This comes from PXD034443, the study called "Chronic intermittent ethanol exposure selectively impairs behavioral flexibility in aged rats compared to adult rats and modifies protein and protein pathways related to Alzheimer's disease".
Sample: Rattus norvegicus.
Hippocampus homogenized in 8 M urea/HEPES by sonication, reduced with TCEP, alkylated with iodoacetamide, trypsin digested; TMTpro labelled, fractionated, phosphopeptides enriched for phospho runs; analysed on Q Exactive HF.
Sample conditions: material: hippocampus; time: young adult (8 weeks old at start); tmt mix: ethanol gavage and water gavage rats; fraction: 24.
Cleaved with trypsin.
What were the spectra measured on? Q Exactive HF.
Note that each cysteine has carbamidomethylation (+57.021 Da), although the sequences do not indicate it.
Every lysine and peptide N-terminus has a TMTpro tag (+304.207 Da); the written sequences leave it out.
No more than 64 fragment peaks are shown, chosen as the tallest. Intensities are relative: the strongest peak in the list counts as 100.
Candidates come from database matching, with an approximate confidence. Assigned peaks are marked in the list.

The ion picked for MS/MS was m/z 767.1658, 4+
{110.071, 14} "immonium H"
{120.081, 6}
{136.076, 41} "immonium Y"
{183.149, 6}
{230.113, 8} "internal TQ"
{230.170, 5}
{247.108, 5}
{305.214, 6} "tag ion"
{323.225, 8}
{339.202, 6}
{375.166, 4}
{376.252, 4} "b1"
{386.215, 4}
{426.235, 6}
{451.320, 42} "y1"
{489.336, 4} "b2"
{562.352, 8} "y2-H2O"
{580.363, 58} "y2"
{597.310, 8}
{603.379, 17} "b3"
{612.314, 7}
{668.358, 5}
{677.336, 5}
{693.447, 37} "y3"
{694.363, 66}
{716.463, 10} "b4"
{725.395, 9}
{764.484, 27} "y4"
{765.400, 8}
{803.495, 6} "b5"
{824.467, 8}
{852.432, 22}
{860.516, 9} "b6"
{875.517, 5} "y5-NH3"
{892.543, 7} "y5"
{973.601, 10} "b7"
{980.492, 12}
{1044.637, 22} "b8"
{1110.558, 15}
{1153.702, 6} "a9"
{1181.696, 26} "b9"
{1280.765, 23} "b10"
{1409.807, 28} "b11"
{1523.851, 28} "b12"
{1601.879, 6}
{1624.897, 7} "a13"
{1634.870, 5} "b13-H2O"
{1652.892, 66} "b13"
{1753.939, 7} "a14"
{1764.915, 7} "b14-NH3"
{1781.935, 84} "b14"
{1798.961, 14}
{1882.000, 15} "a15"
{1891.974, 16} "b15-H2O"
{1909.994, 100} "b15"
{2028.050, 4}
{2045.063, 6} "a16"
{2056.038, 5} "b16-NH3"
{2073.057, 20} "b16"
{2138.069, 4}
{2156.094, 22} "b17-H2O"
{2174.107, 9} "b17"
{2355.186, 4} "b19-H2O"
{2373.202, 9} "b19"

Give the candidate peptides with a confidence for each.
AINISGLAHVENEEQYTQALEK (prob. 0.99)

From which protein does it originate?
ArfGAP with SH3 domain, ankyrin repeat and PH domain 2 (Asap2, A0A8I6GLF1), residues 60 to 81.

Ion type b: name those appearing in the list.
b1, b2, b3, b4, b5, b6, b7, b8, b9, b10, b11, b12, b13, b14, b15, b16, b17 and b19.

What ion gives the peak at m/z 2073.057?
The ion b16 accounts for m/z 2073.057: the first 16 residues (AINISGLAHVENEEQY), charge 1+.

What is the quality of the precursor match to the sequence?
The deviation from the calculated m/z of 767.1654 is +0.5 ppm.